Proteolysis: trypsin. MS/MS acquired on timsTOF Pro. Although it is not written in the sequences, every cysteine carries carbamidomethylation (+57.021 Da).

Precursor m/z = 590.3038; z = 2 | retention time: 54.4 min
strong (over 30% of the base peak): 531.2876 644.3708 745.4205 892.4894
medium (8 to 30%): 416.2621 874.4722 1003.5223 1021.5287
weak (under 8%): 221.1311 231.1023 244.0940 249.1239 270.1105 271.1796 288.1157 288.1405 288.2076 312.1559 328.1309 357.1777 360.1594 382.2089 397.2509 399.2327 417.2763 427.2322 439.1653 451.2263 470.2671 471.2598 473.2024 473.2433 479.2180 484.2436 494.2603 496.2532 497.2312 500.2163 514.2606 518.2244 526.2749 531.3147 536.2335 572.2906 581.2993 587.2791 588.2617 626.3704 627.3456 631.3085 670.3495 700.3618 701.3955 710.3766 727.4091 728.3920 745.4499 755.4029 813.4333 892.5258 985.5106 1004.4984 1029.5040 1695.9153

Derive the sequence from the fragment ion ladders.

The precursor appears at m/z 590.3038 with charge 2+; its neutral mass is 1178.593 Da.

y ladder as read from the C-terminus, with water plus a proton (19.018) as the base:
y2 288.2076: +269.1898 = perhaps L/I + R (order unknown)
y3 416.2621: +128.0545 = Q
y4 531.2876: +115.0255 = D
y5 644.3708: +113.0832 = L/I
y6 745.4205: +101.0497 = T
y7 892.4894: +147.0689 = F
y8 1021.5287: +129.0393 = E
Spacing between the final y ion and MH+: 158.07 = perhaps A + S, or G + T (order unknown)

b series, read from the N-terminus, beginning at a proton (1.007):
b ion 288.1157: +287.1084 = perhaps T + W (order unknown)
b ion 536.2335: +248.1178 = perhaps F + T (order unknown)

Sequence with mass gaps: {158.07}EFTLDQ{269.1898}. L = Leu or Ile.

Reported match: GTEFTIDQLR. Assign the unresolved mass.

GT accounts for the 158.07 gap (calc. 158.069).
LR accounts for the 269.1898 gap (calc. 269.185).
Total: 1178.593 Da calculated, 1178.593 Da from the precursor.

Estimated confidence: 0.99
What each peak is: 288.2076 y2 +LR | 416.2621 y3 +Q | 531.2876 y4 +D | 644.3708 y5 +I | 745.4205 y6 +T | 892.4894 y7 +F | 1021.5287 y8 +E | 288.1157 b3 +GTE | 536.2335 b5 +FT | 271.1796 y2-NH3 | 399.2327 y3-NH3 | 514.2606 y4-NH3 | 627.3456 y5-NH3 | 727.4091 y6-H2O | 728.3920 y6-NH3 | 874.4722 y7-H2O | 1003.5223 y8-H2O | 1004.4984 y8-NH3 | 270.1105 b3-H2O | 518.2244 b5-H2O | 631.3085 b6-H2O | 581.2993 parent-H2O^2 | 244.0940 DQ internal | 249.1239 FT internal | 357.1777 IDQ internal